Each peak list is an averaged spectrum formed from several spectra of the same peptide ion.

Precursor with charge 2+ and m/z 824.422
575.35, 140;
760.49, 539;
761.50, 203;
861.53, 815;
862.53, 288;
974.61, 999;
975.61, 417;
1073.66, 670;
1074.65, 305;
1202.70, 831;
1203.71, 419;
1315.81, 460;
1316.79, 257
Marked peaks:
b5 575.35
y7 760.49
y7 iso1 761.50
y8 861.53
y8 iso1 862.53
y9 974.61
y9 iso1 975.61
y10 1073.66
y10 iso1 1074.65
y11 1202.70
y11 iso1 1203.71
y12 1315.81
y12 iso1 1316.79
Sequences that fit:
  M[Oxidation]GQIEVLTGTQGEIR: 90%
Mods: oxidation on M1
Share of listed intensity explained: 100%
Backbone bonds with an ion: 6 of 14

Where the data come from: Organism(s): Zea mays. Fragmented using HCD. Low-resolution MS/MS; allow 0.5 m/z on fragment masses.